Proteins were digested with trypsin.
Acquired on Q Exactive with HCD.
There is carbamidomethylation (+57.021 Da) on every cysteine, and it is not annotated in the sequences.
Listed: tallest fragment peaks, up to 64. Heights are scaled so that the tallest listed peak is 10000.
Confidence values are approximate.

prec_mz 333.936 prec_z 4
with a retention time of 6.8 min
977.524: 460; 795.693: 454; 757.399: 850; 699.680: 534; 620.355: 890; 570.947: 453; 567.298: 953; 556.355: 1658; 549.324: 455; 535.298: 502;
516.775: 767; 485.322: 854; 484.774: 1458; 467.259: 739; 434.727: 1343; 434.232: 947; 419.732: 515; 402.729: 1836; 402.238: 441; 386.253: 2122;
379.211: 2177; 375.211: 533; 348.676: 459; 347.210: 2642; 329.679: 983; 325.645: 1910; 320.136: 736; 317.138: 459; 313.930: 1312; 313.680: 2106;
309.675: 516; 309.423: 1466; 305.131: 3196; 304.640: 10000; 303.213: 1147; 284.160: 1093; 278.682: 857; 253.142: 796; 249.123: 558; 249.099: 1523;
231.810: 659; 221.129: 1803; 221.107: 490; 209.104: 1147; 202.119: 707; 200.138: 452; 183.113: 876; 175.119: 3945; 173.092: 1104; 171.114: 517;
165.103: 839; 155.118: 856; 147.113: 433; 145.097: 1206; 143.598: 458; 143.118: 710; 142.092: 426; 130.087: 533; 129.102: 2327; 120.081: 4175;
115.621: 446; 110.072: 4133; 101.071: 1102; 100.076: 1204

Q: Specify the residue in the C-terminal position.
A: R (arginine).

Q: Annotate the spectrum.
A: 175.12: y1, 303.21: y2, 549.32: y4, 620.36: y5, 379.21: y6^2+, 253.14: y6^3+, 516.78: y8^2+, 567.30: y9^2+, 200.14: b2, 143.60: y2-NH3^2+, 386.25: y3-CH4SO, 485.32: y4-CH4SO, 556.36: y5-CH4SO, 347.21: y6-CH4SO^2+, 434.73: y7-NH3^2+, 484.77: y8-CH4SO^2+, 535.30: y9-CH4SO^2+, 183.11: b2-NH3, 284.16: b3-NH3, 142.09: b3-H2O^2+, 348.68: b6-NH3^2+, 329.68: precursor-NH3^4+, 101.07: imm(Q), 110.07: imm(H), 120.08: imm(F)

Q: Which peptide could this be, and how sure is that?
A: KATFQHAVM[Oxidation]KR
How sure: very high

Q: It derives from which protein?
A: Albumin 1 (alb1, P21848), residues 200 to 210.